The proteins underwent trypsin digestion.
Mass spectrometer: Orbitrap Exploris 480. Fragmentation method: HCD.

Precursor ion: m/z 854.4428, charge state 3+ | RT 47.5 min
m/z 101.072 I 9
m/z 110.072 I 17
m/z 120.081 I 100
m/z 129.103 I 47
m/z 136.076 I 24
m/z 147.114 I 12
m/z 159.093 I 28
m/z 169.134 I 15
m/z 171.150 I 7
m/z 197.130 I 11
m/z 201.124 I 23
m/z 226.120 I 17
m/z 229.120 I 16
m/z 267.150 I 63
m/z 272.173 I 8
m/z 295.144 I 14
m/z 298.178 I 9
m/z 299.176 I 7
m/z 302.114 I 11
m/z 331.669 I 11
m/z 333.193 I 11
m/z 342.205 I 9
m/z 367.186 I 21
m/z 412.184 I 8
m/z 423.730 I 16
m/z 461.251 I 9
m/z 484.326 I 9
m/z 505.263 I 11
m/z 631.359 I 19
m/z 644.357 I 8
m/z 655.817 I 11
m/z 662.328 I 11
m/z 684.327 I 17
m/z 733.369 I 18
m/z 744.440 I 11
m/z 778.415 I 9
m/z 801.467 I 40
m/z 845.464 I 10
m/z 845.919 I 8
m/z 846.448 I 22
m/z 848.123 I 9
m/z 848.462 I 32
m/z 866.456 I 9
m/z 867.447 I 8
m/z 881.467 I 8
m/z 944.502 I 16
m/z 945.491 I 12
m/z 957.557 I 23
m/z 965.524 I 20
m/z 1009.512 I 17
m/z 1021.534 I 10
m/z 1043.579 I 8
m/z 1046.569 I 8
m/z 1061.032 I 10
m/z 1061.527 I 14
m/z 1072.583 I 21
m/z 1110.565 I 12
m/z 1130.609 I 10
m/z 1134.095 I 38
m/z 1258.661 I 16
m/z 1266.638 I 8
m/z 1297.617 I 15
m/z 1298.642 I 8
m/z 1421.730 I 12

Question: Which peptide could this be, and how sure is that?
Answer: FFPQGEIHALYWDGVGLGLQWK
Conf.: confident, 99%

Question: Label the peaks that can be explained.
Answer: 101.072 = imm. Q; 110.072 = imm. H; 120.081 = imm. F; 129.103 = y1-H2O; 136.076 = imm. Y; 147.114 = y1; 159.093 = imm. W; 226.120 = internal PQ; 267.150 = a2; 295.144 = b2; 302.114 = internal WD; 333.193 = y2; 412.184 = internal PQGE; 461.251 = y3; 631.359 = y5; 662.328 = internal PQGEIH; 744.440 = y6; 801.467 = y7; 957.557 = y9; 1021.534 = y18 2+; 1072.583 = y10; 1134.095 = y20 2+; 1258.661 = y11; 1421.730 = y12

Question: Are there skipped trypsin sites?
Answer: No site was missed.